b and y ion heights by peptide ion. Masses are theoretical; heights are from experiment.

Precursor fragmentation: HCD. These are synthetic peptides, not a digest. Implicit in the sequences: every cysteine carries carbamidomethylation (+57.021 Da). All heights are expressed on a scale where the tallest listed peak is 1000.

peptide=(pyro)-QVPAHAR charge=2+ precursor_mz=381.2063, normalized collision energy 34
175.119[210] (y1)|211.108[30] (b2)|227.630[130] (y4²⁺)|246.156[280] (y2)
276.156[1000] (y5²⁺)|383.215[740] (y3)|454.252[1000] (y4)|516.257[20] (b5)
551.305[640] (y5)

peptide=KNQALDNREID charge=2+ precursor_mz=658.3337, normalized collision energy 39
134.045[30] (y1)|243.145[130] (b2)|247.129[30] (y2)|371.204[50] (b3)
442.241[30] (b4)|470.752[20] (b8²⁺)|532.273[70] (y4)|535.273[50] (b9²⁺)
555.325[20] (b5)|646.315[1000] (y5)|670.352[50] (b6)|761.342[280] (y6)
874.427[310] (y7)|940.496[40] (b8)|945.464[420] (y8)|1073.522[220] (y9)
1187.565[360] (y10)

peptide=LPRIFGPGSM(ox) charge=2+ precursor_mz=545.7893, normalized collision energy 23
166.053[800] (y1)|211.144[50] (b2)|253.085[350] (y2)|310.107[50] (y3)
367.245[200] (b3)|391.240[40] (b7²⁺)|407.159[660] (y4)|419.750[30] (b8²⁺)
463.266[180] (b9²⁺)|464.181[1000] (y5)|480.329[300] (b4)|489.247[820] (y9²⁺)
611.249[260] (y6)|627.398[910] (b5)|684.419[590] (b6)|724.333[100] (y7)
781.472[40] (b7)|838.493[350] (b8)|880.435[120] (y8)|925.525[620] (b9)
977.487[120] (y9)

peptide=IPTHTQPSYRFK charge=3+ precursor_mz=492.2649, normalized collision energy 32
147.113[30] (y1)|211.144[30] (b2)|294.181[30] (y2)|399.219[200] (y6²⁺)
450.282[30] (y3)|513.772[20] (y8²⁺)|550.298[20] (b5)|582.301[320] (y9²⁺)
613.346[130] (y4)|632.825[210] (y10²⁺)|664.841[20] (b11²⁺)|678.357[20] (b6)
681.352[600] (y11²⁺)|700.378[170] (y5)|797.430[1000] (y6)|925.489[210] (y7)
1026.537[350] (y8)|1163.596[30] (y9)

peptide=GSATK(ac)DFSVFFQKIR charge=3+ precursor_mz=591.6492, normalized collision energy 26
145.061[90] (b2)|175.119[30] (y1)|288.203[30] (y2)|317.146[70] (b4)
346.216[50] (y5²⁺)|416.298[40] (y3)|419.750[110] (y6²⁺)|512.801[110] (y8²⁺)
544.357[80] (y4)|586.335[250] (y9²⁺)|643.848[740] (y10²⁺)|691.425[140] (y5)
728.901[840] (y11²⁺)|779.425[1000] (y12²⁺)|814.943[600] (y13²⁺)|838.493[200] (y6)
858.459[30] (y14²⁺)|937.562[30] (y7)|1024.594[60] (y8)|1171.662[30] (y9)
1286.689[40] (y10)

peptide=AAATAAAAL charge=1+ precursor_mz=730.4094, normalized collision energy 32
132.102[27] (y1)|143.081[189] (b2)|203.139[95] (y2)|214.119[487] (b3)
315.166[662] (b4)|345.213[41] (y4)|386.203[878] (b5)|457.241[1000] (b6)
528.278[608] (b7)|599.315[135] (b8)

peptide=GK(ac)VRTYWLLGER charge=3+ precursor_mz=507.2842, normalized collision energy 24
175.119[40] (y1)|228.134[100] (b2)|237.637[110] (y4²⁺)|294.179[70] (y5²⁺)
304.162[20] (y2)|327.203[20] (b3)|361.183[680] (y3)|374.211[40] (b6²⁺)
387.219[50] (y6²⁺)|467.251[300] (b7²⁺)|474.267[1000] (y4)|483.304[50] (b4)
523.793[230] (b8²⁺)|580.335[50] (b9²⁺)|584.352[40] (b5)|587.351[430] (y5)
597.325[90] (y9²⁺)|646.859[420] (y10²⁺)|747.415[290] (b6)|773.430[120] (y6)
933.494[390] (b7)|1046.578[200] (b8)

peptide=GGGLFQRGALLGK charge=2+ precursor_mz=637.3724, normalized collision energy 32
147.113[280] (y1)|172.072[40] (b3)|204.134[1000] (y2)|285.156[70] (b4)
317.218[370] (y3)|387.206[20] (b8²⁺)|422.725[60] (b9²⁺)|430.302[90] (y4)
432.224[30] (b5)|479.267[30] (b10²⁺)|495.298[70] (y9²⁺)|551.840[40] (y10²⁺)
558.361[50] (y6)|560.283[10] (b6)|580.351[70] (y11²⁺)|608.862[60] (y12²⁺)
714.462[70] (y7)|716.384[70] (b7)|773.405[40] (b8)|842.521[130] (y8)
844.442[330] (b9)|957.526[830] (b10)|989.589[250] (y9)|1070.611[680] (b11)
1127.632[310] (b12)

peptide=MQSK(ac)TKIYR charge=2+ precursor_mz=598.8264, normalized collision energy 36
175.119[190] (y1)|260.106[220] (b2)|338.182[170] (y2)|347.138[20] (b3)
425.761[80] (y6²⁺)|451.266[140] (y3)|469.277[150] (y7²⁺)|533.306[100] (y8²⁺)
579.361[170] (y4)|680.409[360] (y5)|850.515[240] (y6)|937.547[1000] (y7)
1065.605[140] (y8)

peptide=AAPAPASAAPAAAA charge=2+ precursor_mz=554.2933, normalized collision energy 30
143.081[476] (b2)|161.092[890] (y2)|232.129[134] (y3)|240.134[939] (b3)
311.171[671] (b4)|400.219[683] (y5)|471.256[134] (y6)|479.261[98] (b6)
566.293[830] (b7)|637.330[659] (b8)|708.367[1000] (b9)|797.415[183] (y10)
805.420[512] (b10)|876.457[610] (b11)|947.495[537] (b12)

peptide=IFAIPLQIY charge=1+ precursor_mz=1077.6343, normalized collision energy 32
182.081[180] (y1)|261.160[740] (b2)|295.165[50] (y2)|332.197[1000] (b3)
423.224[110] (y3)|445.281[70] (b4)|536.308[30] (y4)|542.334[80] (b5)
633.361[380] (y5)|746.445[40] (y6)|783.476[50] (b7)|896.560[20] (b8)

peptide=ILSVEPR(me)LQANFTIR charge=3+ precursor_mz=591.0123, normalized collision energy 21
227.175[150] (b2)|314.207[20] (b3)|615.359[90] (y10²⁺)|679.881[80] (y11²⁺)
729.415[80] (y12²⁺)|772.931[1000] (y13²⁺)|829.473[110] (y14²⁺)